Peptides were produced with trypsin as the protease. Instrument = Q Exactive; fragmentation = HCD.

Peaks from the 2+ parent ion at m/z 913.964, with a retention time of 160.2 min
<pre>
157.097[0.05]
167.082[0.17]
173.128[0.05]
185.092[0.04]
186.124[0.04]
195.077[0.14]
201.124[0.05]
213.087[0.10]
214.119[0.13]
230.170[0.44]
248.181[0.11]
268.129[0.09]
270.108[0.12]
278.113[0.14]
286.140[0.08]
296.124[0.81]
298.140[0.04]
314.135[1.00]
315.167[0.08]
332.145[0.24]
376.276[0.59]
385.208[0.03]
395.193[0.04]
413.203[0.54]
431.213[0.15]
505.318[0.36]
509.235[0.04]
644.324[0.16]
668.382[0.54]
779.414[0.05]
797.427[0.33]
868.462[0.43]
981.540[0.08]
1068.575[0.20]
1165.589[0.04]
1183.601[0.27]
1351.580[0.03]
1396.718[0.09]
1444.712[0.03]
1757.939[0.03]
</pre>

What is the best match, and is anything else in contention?
[+42.0106]-STTVNVDSLAEYEK[+229.1629]
How sure: 0.99

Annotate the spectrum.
[(173.128, "internal TV-28"), (186.124, "internal VN-28"), (201.124, "internal TV"), (213.087, "b2-18"), (214.119, "internal VN"), (230.170, "tag ion"), (314.135, "b3-18"), (315.167, "internal TVN"), (332.145, "b3"), (376.276, "y1"), (413.203, "b4-18"), (431.213, "b4"), (505.318, "y2"), (644.324, "b6"), (668.382, "y3"), (779.414, "y4-18"), (797.427, "y4"), (868.462, "y5"), (981.540, "y6"), (1068.575, "y7"), (1165.589, "y8-18"), (1183.601, "y8"), (1396.718, "y10")]

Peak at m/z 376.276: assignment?
The ion observed at m/z 376.276 is y1. It represents the last residue (K), charge 1+.

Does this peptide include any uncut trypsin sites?
None.